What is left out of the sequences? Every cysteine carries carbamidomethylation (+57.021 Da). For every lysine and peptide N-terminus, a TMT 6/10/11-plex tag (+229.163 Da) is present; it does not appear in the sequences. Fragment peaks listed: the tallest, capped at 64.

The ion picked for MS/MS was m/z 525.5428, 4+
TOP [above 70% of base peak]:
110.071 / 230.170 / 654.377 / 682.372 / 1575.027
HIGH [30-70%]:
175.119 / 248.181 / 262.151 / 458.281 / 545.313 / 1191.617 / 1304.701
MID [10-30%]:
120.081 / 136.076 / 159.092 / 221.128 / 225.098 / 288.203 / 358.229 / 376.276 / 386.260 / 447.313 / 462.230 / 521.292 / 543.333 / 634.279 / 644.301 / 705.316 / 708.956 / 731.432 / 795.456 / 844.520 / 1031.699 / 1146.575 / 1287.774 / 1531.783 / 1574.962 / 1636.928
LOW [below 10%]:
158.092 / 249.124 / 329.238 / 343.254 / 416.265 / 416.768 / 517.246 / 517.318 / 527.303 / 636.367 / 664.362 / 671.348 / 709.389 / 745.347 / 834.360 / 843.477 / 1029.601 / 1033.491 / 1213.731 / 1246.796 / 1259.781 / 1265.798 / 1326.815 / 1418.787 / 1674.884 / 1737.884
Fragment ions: 110.071: imm. H, 654.377: a(4), 230.170: intact tag, 682.372: b(4), 1304.701: y(10), 458.281: b(2), 545.313: b(3), 1191.617: y(9), 175.119: y(1), 262.151: y(2), 462.230: y(4), 705.316: y(7), 634.279: y(6), 225.098: internal SH, 795.456: b(5), 517.318: a(3), 527.303: b(3)-H2O, 158.092: y(1)-NH3, 834.360: y(8), 664.362: b(4)-H2O, 343.254: b(1), 1265.798: b(7)
Proposed peptide: LDSHLIKEAGDAESR
Probability correct: 0.99
Modified residues: only the fixed ones
Molecular formula: C84[13C]8H153N23[15N]2O30
Calculated monoisotopic mass: 2098.1424 Da
Precursor error: -0.2 ppm
Explained intensity: 52%
Backbone bonds with an ion: 12 of 14
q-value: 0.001
From protein: 14-3-3 protein sigma (SFN, P31947)
Termini: one end was not made by the enzyme

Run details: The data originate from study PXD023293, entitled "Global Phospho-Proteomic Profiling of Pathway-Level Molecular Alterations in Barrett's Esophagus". Derived from Homo sapiens. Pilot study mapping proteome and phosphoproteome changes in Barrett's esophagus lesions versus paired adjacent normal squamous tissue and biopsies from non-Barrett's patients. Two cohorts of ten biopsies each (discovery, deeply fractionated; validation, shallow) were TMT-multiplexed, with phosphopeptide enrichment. Proteolysis: trypsin. These spectra were measured on Q Exactive HF-X. Note that fragments of known charge are reported as if singly charged.